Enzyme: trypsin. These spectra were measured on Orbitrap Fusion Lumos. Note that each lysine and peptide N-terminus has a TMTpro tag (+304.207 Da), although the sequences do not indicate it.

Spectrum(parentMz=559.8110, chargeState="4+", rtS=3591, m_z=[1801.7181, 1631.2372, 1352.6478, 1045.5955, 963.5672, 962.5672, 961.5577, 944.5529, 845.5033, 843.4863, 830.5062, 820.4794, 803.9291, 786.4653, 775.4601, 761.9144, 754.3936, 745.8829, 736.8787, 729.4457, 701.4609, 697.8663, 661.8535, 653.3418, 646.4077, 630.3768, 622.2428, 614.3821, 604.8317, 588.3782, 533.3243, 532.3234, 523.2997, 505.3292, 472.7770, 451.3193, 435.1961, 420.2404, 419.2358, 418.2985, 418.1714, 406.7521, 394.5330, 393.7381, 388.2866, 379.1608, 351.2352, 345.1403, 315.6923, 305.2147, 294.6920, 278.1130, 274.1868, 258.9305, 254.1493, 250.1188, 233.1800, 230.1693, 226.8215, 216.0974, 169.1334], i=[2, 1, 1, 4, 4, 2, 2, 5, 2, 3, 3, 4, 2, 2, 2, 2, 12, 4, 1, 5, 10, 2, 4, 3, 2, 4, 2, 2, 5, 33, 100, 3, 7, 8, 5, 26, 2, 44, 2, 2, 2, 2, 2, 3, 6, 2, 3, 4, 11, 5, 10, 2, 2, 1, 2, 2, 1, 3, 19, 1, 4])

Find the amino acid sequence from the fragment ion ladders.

The precursor m/z of 559.8110 at charge 4+ translates to a neutral mass of 2235.215 Da.

We read the y series from the C-terminus, starting from water plus a proton (19.018):
y1 451.3193: +432.3015 = K(+304.21)
y2 588.3782: +137.0589 = H
y3 701.4609: +113.0827 = L/I
y4 830.5062: +129.0453 = E
y5 944.5529: +114.0467 = N
y6 1045.5955: +101.0426 = T
Difference between MH+ and the last y ion: 1190.63 = an unread stretch

From a start of one proton (1.007), the b ions read from the N-terminal end:
b1 420.2404: +419.2331 = D with the terminal +304.21
b2 533.3243: +113.0839 = L/I
b3 630.3768: +97.0525 = P
b4 729.4457: +99.0689 = V
b5 786.4653: +57.0196 = G
b6 843.4863: +57.0210 = G

Given the precursor mass, the b ion at 843.4863 and the y ion at 1045.5955 break bonds that are 348.15 apart: an unread stretch

These steps get as far as DLPVGG[348.15]TNELHK, leaving the gaps open. Each L may be isoleucine.

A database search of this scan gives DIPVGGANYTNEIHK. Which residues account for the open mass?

ANY weighs 348.143, for the gap of 348.15.
The peptide's calculated mass is 2235.214 Da.

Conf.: 0.99
Identified fragments: 216.0974 int. TN, 250.1188 int. NY-CO, 254.1493 int. PVG, 278.1130 int. NY, 294.6920 y2++, 305.2147 whole tag, 345.1403 int. TNE, 351.2352 y3++, 379.1608 int. NYT, 406.7521 y4-H2O++, 420.2404 b1, 451.3193 y1, 472.7770 y5++, 505.3292 a2, 523.2997 y6++, 533.3243 b2, 588.3782 y2, 604.8317 y7++, 630.3768 b3, 653.3418 y8-NH3++, 661.8535 y8++, 701.4609 y3, 729.4457 b4, 745.8829 y11-NH3++, 754.3936 y11++, 786.4653 b5, 803.9291 y12++, 830.5062 y4, 843.4863 b6, 944.5529 y5, 1045.5955 y6